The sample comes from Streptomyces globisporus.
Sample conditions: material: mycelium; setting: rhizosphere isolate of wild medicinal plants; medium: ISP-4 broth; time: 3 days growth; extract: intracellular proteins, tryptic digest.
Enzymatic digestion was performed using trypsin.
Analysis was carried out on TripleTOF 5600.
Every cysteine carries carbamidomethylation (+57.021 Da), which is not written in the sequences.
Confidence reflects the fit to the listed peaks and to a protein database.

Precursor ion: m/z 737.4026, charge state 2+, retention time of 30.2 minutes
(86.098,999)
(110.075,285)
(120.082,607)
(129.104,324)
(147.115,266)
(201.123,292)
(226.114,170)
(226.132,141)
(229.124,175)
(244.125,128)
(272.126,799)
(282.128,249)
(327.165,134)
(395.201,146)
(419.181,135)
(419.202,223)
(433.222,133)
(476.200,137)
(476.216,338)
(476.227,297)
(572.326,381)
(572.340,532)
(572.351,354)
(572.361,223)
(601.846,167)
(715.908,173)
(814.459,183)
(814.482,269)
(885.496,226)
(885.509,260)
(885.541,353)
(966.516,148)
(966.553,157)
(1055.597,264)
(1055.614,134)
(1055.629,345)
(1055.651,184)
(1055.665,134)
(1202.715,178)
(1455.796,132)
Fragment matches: [(147.12, "y1 +K"), (572.34, "y5"), (814.48, "y7 +NK"), (885.51, "y8 +A"), (1055.61, "y10 +GI"), (601.85, "y11++ +F"), (272.13, "b2 +(carb)-DL"), (476.22, "b4 +FG"), (129.10, "y1-H2O"), (244.13, "a2"), (201.12, "internal TV"), (327.17, "internal PQT"), (86.10, "imm(L/I)"), (120.08, "imm(F)")]
Peptide: (carb)-DLFGIANKPQTVK
Probability: 65%
Competing matches: none in contention
Observed mass: 1472.791 Da